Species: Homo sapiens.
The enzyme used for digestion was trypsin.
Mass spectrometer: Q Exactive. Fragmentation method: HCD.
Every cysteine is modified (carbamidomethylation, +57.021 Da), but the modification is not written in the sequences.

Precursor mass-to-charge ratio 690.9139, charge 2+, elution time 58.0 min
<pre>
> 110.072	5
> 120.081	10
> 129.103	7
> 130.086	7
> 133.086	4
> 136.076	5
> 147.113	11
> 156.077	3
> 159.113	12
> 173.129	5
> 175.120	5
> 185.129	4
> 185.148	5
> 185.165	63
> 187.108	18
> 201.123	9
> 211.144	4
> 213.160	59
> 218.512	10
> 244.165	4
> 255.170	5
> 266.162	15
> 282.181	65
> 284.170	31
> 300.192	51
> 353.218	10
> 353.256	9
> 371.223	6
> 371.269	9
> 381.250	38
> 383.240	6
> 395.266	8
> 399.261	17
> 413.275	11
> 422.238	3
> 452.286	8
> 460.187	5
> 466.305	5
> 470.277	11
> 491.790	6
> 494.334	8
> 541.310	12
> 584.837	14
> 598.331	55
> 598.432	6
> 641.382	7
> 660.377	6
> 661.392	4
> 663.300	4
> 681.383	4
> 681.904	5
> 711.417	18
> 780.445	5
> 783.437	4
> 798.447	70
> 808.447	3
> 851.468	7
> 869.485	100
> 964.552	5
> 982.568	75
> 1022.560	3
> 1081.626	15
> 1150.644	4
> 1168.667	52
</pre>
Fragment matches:
147.11	y1
284.17	y2
383.24	y3
470.28	y4
541.31	y5
598.33	y6
711.42	y7
798.45	y8
869.49	y9
982.57	y10
491.79	y10++
1168.67	y12
584.84	y12++
641.38	y13++
213.16	b2
300.19	b3
399.26	b4
129.10	y1-H2O
130.09	y1-NH3
266.16	y2-H2O
851.47	y9-H2O
964.55	y10-H2O
282.18	b3-H2O
381.25	b4-H2O
494.33	b5-H2O
185.17	a2
371.27	a4
681.90	p-H2O++
159.11	int(SV-CO)
173.13	int(LS-CO)
185.13	int(LA)
187.11	int(SV)
201.12	int(LS)
413.28	int(LSVL)
110.07	Imm-H
Peptide call: VLSVLASLGASVHK (0.99)
Molecular formula: C62H109N17O18
Intensity explained: 84%
Cleavages seen: 13 of 13
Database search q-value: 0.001
Protein: Adenylosuccinate lyase (ADSL, P30566)
Residues: 251-264
Taxon: Homo sapiens
Neutral mass: 1379.813 Da
Termini: one end was not made by the enzyme